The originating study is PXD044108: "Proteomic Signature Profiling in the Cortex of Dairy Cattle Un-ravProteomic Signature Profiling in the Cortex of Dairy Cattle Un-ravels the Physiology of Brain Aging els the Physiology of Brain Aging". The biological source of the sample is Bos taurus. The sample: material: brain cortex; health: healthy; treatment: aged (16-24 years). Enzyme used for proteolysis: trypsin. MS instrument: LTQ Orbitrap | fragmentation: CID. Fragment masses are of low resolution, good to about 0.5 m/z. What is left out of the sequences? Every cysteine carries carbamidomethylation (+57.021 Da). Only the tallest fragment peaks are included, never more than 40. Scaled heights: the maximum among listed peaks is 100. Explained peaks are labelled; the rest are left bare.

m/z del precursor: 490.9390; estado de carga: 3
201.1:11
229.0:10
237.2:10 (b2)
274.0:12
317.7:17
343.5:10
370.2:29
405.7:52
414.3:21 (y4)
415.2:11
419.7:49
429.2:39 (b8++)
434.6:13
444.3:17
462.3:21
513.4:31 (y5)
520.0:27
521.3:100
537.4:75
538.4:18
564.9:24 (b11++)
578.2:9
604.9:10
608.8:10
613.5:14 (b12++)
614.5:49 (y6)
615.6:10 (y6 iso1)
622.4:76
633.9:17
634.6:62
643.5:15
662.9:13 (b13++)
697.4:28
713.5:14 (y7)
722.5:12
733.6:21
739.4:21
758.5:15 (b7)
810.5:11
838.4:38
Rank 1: HVPSSSYVTVAPVK, 99%
PTMs: none | Precursor error: +5.0 ppm | Matched intensity: 23% | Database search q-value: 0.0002 | Observed mass: 1469.795 Da